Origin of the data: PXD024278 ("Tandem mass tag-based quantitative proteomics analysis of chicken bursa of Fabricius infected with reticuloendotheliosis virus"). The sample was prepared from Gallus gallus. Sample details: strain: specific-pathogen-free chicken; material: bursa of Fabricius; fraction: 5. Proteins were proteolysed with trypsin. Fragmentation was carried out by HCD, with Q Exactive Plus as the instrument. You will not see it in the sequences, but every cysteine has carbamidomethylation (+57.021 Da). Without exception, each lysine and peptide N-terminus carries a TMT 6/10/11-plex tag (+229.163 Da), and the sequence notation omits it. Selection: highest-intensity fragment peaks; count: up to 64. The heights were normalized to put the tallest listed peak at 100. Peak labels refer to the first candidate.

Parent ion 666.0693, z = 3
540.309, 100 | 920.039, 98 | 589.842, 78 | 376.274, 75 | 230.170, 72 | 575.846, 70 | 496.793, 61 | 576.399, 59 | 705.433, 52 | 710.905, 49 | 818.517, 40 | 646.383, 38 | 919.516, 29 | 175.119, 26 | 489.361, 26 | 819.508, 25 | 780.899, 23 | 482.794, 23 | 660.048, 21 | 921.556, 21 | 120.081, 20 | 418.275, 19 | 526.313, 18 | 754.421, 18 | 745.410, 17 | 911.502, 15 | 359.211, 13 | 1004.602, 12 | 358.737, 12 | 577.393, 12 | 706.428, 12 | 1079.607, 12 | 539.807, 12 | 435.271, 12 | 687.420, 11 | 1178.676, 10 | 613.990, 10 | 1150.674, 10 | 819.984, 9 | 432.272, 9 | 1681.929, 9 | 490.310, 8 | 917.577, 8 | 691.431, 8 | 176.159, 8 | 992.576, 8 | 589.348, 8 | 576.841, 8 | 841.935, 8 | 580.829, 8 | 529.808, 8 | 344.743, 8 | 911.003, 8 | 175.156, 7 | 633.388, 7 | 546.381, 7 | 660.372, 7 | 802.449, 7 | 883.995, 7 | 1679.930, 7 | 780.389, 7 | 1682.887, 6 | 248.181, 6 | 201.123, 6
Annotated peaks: y_1 376.274, y_2 489.361, y_4 705.433, y_5 818.517, y_6 917.577, y_7 1004.602, b_1 359.211, b_2²⁺ 358.737, b_3²⁺ 432.272, b_4 992.576, b_4²⁺ 496.793, b_5 1079.607, b_5²⁺ 540.309, b_6 1178.676, b_6²⁺ 589.842, b_7²⁺ 646.383, b_8²⁺ 710.905, b_9²⁺ 754.421, y_4-H2O 687.420, b_6-H2O²⁺ 580.829, b_9-H2O²⁺ 745.410, b_10-NH3²⁺ 802.449, internal-SL 201.123, imm F 120.081, whole tag 230.170
Proposed peptides:
- EKFESVIESLK [0.99]
Modified residues: only the fixed ones; Error: -0.0 ppm; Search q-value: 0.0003